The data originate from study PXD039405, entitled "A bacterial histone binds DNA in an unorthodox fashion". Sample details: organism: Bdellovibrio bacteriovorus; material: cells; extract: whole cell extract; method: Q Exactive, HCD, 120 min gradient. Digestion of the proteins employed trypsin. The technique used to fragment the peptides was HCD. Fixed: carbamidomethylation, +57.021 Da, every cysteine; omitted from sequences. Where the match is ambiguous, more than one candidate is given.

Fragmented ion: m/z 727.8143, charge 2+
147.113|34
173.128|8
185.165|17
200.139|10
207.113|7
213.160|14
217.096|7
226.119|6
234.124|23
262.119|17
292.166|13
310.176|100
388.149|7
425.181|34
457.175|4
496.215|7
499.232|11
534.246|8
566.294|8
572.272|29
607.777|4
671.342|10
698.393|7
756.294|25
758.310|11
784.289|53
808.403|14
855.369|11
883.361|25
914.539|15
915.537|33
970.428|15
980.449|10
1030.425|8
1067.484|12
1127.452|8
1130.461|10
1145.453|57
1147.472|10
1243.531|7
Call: [-17.0265]-QEFSGDHVFDYK (confidence 0.99)
PTMs: cyclisation to pyroglutamate on the N-terminus
Chemical formula: C67H87N15O22
Monoisotopic mass: 1453.6150 Da
Explained intensity: 62%
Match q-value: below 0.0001
Order not fixed by the main ion series: Q1-E2, G5-D6
Fragment ions: 147.113 [y1+] | 310.176 [y2+] | 572.272 [y4+] | 671.342 [y5+] | 808.403 [y6+] | 980.449 [y8+] | 1067.484 [y9+] | 534.246 [y9++] | 607.777 [y10++] | 388.149 [b3+] | 784.289 [b7+] | 883.361 [b8+] | 1030.425 [b9+] | 1145.453 [b10+] | 292.166 [y2-H2O+] | 457.175 [b4-H2O+] | 1127.452 [b10-H2O+] | 756.294 [a7+] | 855.369 [a8+] | 499.232 [int DHVF]